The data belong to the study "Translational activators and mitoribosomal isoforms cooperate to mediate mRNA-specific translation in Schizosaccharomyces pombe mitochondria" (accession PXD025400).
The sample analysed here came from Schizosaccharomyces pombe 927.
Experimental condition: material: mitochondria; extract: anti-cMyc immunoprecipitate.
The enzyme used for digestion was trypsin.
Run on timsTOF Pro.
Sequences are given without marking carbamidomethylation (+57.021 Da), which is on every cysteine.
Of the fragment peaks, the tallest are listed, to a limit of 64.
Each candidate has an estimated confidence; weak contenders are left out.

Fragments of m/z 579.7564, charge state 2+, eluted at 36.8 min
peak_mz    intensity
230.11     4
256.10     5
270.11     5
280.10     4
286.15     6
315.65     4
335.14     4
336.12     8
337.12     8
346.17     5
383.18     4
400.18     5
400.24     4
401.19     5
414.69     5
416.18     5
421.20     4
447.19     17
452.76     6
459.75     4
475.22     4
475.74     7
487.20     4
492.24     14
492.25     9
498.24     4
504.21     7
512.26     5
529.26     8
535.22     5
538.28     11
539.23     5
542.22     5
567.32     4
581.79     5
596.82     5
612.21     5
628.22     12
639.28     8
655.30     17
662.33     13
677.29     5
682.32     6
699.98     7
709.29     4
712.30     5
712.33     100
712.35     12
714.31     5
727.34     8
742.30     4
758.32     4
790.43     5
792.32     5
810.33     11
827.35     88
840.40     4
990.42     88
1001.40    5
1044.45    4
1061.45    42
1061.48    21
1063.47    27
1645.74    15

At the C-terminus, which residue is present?
Arginine, symbol R.

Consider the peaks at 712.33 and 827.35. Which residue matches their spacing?
For a gap of 115.02, the match is aspartate (D), with residue mass 115.03.

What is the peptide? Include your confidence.
#1 PAYDGYETSR (0.99)

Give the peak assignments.
int(YDG) at 336.12 | y3-NH3 at 346.17 | b4 at 447.19 | y4-NH3 at 475.22 | y8-NH3++ at 487.20 | y4 at 492.24 | b5 at 504.21 | y5 at 655.30 | y6 at 712.33 | y7-NH3 at 810.33 | y7 at 827.35 | y8 at 990.42 | y9-NH3 at 1044.45 | y9 at 1061.45

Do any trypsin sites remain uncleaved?
None.

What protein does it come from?
Probable sphingolipid long chain base-responsive protein pil1 (pil1, O74960), residues 239 to 248.

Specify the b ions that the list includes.
b4 and b5.